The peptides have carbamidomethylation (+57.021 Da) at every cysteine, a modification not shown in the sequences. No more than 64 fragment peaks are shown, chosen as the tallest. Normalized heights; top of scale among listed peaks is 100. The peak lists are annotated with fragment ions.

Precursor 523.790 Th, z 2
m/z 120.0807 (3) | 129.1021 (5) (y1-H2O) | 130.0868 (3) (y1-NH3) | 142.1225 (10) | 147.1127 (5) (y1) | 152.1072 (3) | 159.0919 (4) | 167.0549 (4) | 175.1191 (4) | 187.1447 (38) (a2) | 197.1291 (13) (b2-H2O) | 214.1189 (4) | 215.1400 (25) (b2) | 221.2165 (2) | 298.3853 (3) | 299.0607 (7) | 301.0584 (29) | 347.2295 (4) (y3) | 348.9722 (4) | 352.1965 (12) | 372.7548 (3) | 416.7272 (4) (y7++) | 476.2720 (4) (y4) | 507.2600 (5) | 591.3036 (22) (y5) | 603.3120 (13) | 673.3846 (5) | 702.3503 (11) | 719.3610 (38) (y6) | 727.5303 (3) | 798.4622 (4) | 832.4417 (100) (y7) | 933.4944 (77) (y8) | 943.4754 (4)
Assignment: ITLQDESIK (confidence 99%)
Mods: none
Monoisotopic mass: 1045.5655 Da
Bond coverage: 7 of 8
Protein's organism: Trichoplusia ni
Measured neutral mass: 1045.565 Da
Order not fixed by the main ion series: S7-I8

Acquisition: The study's record names Spodoptera frugiperda and Trichoplusia ni. Recorded for this sample: strain: High Five; material: cells; extract: tryptic peptides, high pH reversed-phase prefractionated; method: MaxQuant Andromeda peak list, HCD FTMS. Digest: trypsin. Where isotope peaks gave a fragment's charge, it was converted to its singly charged m/z.